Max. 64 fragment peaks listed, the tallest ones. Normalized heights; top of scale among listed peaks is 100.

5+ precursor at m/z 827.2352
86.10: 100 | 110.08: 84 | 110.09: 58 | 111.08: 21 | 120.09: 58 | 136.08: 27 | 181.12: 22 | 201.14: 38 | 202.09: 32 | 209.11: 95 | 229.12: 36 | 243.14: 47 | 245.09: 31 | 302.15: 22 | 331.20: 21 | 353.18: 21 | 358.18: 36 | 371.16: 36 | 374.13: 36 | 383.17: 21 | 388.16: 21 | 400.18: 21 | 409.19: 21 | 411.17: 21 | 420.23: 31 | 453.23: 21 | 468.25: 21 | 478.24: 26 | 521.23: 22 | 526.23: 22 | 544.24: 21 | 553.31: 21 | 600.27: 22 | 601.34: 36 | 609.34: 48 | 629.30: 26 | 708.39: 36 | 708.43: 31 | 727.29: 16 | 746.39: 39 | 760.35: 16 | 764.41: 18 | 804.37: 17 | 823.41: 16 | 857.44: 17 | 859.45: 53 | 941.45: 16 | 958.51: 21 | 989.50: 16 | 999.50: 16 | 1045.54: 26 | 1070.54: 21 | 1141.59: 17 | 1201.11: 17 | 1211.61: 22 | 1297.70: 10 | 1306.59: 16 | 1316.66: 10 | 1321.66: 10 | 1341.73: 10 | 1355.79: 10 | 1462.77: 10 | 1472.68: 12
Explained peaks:
y_6: 746.39
b_4: 383.17
b_6 +LI: 609.34
b_7 +V: 708.39
b_18 2+: 1045.54
b_5-H2O: 478.24
b_10-H2O: 1070.54
b_21-H2O 2+: 1201.11
Candidate: HASSLIVHQDLFISHYQLLESLVQGSDGVVLDEELLK
How sure: 60%
Other possibilities: other (40%)

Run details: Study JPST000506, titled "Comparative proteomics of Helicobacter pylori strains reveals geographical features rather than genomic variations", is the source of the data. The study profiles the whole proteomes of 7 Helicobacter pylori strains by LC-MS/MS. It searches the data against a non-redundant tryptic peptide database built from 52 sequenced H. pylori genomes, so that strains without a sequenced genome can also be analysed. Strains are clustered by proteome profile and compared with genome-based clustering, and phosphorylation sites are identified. Sample details: organism: Helicobacter pylori. The proteins had been digested by trypsin.